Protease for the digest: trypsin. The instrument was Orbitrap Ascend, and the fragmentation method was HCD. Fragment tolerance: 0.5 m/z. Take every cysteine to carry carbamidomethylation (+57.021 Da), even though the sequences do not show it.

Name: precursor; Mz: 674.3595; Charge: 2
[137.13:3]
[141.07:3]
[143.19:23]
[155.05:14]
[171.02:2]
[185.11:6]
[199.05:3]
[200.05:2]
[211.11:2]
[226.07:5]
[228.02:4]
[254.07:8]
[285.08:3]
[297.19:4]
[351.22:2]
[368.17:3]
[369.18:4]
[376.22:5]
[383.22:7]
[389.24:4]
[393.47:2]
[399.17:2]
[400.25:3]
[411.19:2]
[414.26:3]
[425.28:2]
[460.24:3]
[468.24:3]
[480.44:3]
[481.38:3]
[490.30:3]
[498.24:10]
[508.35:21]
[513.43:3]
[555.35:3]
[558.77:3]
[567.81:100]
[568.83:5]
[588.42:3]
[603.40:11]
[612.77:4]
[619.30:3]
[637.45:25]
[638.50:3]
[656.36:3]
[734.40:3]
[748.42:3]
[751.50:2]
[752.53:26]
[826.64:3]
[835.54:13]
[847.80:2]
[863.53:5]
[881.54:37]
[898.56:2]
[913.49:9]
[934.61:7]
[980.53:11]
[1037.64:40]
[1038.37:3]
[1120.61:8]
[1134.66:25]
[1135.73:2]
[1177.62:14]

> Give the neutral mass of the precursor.
1346.704 Da, found by subtracting 1.00728 from the m/z and multiplying the difference by 2.

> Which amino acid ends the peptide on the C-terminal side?
Arginine [R].

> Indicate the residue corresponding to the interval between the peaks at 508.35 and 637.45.
Delta = 129.10; match: glutamate (E) (residue mass 129.04).

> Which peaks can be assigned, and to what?
185.11: y1 +R[+10.0083], 508.35: y4 +PLL, 637.45: y5 +E, 752.53: y6 +D, 881.54: y7 +E, 980.53: y8 +V, 1037.64: y9 +G, 1134.66: y10 +P, 567.81: y10²⁺, 603.40: y11²⁺ +A, 143.19: b2 +AA, 368.17: b5 +APG, 734.40: y6-H2O, 863.53: y7-H2O, 638.50: y5 iso1

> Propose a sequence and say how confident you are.
AAAPGVEDEPLLR[+10.0083] [very strong]

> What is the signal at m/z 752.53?
Assignment for m/z 752.53: y6, i.e. the last 6 residues (DEPLLR), charge 1+.

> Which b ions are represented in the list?
b2 and b5.

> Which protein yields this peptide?
Ribonucleoside-diphosphate reductase subunit M2 (RRM2, P31350), residues 62 to 74.